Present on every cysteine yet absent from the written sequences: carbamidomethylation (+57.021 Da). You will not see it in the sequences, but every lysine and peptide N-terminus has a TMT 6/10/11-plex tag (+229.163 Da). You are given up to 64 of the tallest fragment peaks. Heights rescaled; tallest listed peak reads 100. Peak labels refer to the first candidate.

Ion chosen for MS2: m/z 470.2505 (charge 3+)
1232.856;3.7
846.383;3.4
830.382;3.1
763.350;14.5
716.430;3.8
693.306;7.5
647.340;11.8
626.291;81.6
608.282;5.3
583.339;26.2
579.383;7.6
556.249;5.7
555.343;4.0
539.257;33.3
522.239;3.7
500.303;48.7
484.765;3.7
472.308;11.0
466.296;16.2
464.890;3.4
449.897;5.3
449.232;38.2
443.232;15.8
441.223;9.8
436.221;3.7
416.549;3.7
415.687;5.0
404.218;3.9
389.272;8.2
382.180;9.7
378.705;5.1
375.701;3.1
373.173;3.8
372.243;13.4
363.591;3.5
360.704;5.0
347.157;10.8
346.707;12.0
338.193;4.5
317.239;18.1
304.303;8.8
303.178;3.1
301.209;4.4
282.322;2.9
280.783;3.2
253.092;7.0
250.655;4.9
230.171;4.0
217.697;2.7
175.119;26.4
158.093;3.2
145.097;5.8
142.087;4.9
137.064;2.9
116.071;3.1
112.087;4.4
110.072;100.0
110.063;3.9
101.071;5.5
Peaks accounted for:
175.12  y1 +R
441.22  y3 +HE
556.25  y4 +D
693.31  y5 +H
347.16  y5++
415.69  y6++ +H
466.30  b2 +VH
579.38  b3 +I
484.77  b6++ +HHD
158.09  y1-NH3
110.07  imm(H)
112.09  imm(R-NH3)
230.17  tag ion
Candidate: VHIHHDHER
Confidence: very strong, 98%
Other possibilities: none close
PTMs: only the fixed ones; Chemical formula: C58[13C]4H94N21[15N]O16; Monoisotopic mass: 1407.7323 Da; Precursor mass error: -1.8 ppm; Matched intensity: 30%; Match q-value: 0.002; Protein match: Zinc transporter ZIP6 (Slc39a6, Q4V887); Protein positions: 91-99; Protein's organism: Rattus norvegicus; Precursor neutral mass: 1407.730 Da; Stretches of unproven order: V1-H2, H7-E8

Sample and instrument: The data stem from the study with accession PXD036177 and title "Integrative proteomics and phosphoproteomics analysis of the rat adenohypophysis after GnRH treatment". The sample originates from Rattus norvegicus. Recorded for this sample: material: adenohypophysis; multiplexed conditions: negative control and GnRH (gonadorelin) treated. The enzyme used for digestion was trypsin. MS2 spectra: HCD, acquired on Q Exactive HF.